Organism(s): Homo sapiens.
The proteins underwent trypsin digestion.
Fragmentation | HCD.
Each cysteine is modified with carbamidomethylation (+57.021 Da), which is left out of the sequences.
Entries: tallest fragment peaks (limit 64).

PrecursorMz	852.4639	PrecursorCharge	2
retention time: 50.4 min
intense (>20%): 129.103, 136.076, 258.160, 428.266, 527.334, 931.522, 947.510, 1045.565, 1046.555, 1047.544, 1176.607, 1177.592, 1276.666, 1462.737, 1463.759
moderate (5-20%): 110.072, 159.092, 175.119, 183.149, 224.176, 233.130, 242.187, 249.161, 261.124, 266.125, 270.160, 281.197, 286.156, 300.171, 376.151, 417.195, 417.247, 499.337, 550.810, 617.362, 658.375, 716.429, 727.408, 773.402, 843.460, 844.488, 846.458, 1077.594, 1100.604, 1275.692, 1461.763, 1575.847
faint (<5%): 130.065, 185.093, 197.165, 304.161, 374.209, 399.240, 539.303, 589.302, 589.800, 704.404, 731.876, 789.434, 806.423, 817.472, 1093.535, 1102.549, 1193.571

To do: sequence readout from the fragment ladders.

Precursor at m/z 852.4639 and 2+, hence neutral mass 1702.913 Da.

From a start of water plus a proton (19.018), the y ions read from the C-terminal end:
y1 175.119: +156.101 = R
y2 304.161: +129.042 = E
y3 417.247: +113.086 = L/I
y5 617.362: +200.115 = a gap that may be L/I + S, or T + V (this step gives no order)
y6 716.429: +99.067 = V
y7 844.488: +128.059 = Q
y8 931.522: +87.034 = S
y9 1046.555: +115.033 = maybe D
y10 1177.592: +131.037 = M
y11 1276.666: +99.074 = V
y12 1462.737: +186.071 = W
MH+ minus the last y ion: 241.18 = a gap that may be K + L/I (this step gives no order)

b ladder from the N-terminus, baseline proton = 1.007:
b2 242.187: +241.180 = a gap that may be K + L/I (this step gives no order)
b3 428.266: +186.079 = W
b4 527.334: +99.068 = V
b5 658.375: +131.041 = M
b6 773.402: +115.027 = maybe D

What the steps support is <gap 241.180>WVM<gap 115.027>SQV<gap 200.115>LER; they leave the rest open. Read L as L or I.

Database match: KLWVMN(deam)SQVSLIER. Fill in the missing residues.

241.180 = KL (calculated 241.179)
115.027 = N(deam) (calculated 115.027)
200.115 = SL (calculated 200.116)
Total: 1702.908 Da calculated, 1702.913 Da from the precursor.

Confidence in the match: 99%
Peak identities: y10 = 1177.592, y9 = 1046.555, y8 = 931.522, y11 = 1276.666, y12 = 1462.737, b4 = 527.334, b3 = 428.266, y2-H2O = 286.156, b6 = 773.402, LW internal = 300.171, y7 = 844.488, y1 = 175.119, b5 = 658.375, precursor-H2O(2+) = 843.460, a4 = 499.337, y5 = 617.362, y6 = 716.429, b2 = 242.187, immonium W = 159.092, b2-H2O = 224.176, y3 = 417.247, WVM internal = 417.195, y2 = 304.161, y10(2+)+i = 589.800, y3-H2O = 399.240, y12(2+) = 731.876, y10(2+) = 589.302